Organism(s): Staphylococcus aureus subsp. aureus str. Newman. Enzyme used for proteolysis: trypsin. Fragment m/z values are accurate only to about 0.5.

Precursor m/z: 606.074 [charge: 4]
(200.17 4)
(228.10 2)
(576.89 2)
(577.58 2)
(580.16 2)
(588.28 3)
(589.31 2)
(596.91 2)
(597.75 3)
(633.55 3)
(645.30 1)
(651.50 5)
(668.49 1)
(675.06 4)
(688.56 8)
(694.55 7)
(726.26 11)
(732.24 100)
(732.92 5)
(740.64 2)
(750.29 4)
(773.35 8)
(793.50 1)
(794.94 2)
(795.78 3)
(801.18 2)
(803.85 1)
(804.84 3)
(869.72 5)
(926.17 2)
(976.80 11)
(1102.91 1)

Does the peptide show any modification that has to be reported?
No, nothing to report.

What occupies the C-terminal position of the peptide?
R = arginine.

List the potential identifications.
NIIETIEETLIIQQHGREER, 99%

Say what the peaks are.
y10^2 (633.55), y13^2 (804.84), y14^2 (869.72), y16^2 (976.80), y16^3 (651.50), y17^3 (694.55), y18^3 (732.24), b2 (228.10), y18-H2O^3 (726.26), a2 (200.17)